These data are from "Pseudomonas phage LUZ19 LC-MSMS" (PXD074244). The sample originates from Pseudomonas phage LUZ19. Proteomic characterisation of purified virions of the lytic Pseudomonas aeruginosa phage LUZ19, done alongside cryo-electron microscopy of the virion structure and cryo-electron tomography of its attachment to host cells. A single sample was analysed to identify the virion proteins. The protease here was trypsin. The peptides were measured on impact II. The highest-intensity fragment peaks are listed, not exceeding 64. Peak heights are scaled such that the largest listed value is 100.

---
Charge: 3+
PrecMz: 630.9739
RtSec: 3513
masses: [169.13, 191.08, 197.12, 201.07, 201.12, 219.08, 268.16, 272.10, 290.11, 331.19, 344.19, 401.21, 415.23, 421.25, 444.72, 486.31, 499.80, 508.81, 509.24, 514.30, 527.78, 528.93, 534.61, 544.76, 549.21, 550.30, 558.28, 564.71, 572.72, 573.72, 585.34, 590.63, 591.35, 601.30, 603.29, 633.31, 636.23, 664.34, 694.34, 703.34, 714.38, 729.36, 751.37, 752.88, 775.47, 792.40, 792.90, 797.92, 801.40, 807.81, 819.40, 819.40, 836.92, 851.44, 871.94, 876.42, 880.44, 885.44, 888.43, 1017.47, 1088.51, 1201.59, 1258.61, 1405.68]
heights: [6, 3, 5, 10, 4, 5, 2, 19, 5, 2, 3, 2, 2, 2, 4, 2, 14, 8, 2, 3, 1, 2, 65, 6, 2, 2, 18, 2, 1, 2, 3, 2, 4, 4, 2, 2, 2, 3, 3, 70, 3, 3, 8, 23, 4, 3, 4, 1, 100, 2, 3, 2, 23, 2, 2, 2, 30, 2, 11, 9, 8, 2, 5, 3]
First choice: MSAPVFGLAEHSNEVFR (very strong)
Modifications: none; Calculated monoisotopic mass: 1889.9094 Da; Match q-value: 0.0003; Organism: Pseudomonas phage; Order not shown by the fragments: V15-R17
Peak identities:
219.08: b2
268.16: int(APV)
272.10: b3-H2O
290.11: b3
415.23: int(APVF)
421.25: y3
444.72: y7++
509.24: y8++
514.30: int(PVFGL)
534.61: y14+++
544.76: y9++
550.30: y4
558.28: y15+++
585.34: int(PVFGLA)
601.30: y10++
633.31: b6
664.34: y5
694.34: y12-H2O++
703.34: y12++
751.37: y6
752.88: y13++
792.40: y14-H2O++
792.90: y14-NH3++
801.40: y14++
836.92: y15++
880.44: y16++
888.43: y7
1017.47: y8
1088.51: y9
1201.59: y10
1258.61: y11
1405.68: y12